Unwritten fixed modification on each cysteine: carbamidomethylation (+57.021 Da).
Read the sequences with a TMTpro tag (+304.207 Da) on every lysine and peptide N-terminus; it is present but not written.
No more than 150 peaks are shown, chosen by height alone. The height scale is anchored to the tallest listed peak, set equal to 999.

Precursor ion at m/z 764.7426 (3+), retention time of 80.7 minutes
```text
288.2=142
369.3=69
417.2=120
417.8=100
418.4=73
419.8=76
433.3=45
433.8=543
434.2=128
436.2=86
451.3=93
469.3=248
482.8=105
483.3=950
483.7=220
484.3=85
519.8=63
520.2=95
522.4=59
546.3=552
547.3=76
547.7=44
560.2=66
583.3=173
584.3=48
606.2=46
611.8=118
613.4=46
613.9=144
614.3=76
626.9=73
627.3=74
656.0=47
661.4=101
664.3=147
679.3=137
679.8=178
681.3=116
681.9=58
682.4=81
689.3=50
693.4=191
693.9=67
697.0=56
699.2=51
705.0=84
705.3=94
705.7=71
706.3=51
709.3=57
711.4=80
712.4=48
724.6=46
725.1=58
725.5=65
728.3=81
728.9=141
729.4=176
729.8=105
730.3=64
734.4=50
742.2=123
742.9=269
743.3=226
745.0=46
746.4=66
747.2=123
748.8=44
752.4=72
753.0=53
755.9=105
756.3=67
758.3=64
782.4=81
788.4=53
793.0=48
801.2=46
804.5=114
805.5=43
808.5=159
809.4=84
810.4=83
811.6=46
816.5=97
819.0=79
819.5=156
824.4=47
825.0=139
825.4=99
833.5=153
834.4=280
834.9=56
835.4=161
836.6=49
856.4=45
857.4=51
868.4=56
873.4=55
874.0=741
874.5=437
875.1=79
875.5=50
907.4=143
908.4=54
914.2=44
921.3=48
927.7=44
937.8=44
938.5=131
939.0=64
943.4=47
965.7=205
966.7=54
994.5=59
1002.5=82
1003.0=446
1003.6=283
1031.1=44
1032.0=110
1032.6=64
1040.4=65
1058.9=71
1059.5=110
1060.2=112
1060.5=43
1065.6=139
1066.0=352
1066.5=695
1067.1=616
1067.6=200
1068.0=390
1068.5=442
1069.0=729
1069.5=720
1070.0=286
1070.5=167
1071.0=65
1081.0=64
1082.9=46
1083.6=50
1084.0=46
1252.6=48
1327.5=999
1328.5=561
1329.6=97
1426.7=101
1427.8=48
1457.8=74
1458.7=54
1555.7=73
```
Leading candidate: KEVPCYVFDEELR, 99%
Calculated mass: 2291.2117 Da | Share of listed intensity explained: 33% | Bond coverage: 11 of 12 | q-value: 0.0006 | Precursor neutral mass: 2291.206 Da | Residues the ladder does not order: P4-C5
Identified fragments:
288.2: y2
417.2: y3
433.8: b2^2
483.3: b3^2
546.3: y4
547.3: y4 isotope
611.8: b5^2
661.4: y5
664.3: y10^2
693.4: b6^2
742.9: b7^2
808.5: y6
809.4: y6 isotope
816.5: b8^2
874.0: b9^2
907.4: y7
908.4: y7 isotope
938.5: b10^2
965.7: b3
966.7: b3 isotope
1003.0: b11^2
1059.5: b12^2
1327.5: y10
1328.5: y10 isotope
1426.7: y11
1427.8: y11 isotope
1555.7: y12

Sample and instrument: The sample under study is from Macaca mulatta. The sample: run type: fraction series; material: seminal fluid; mixed conditions: pre-THC, moderate THC, heavy THC and post-discontinuation samples plus pooled reference. The proteins were cleaved with trypsin. The instrument was Orbitrap Fusion. MS2 resolution: low (0.5 m/z tolerance).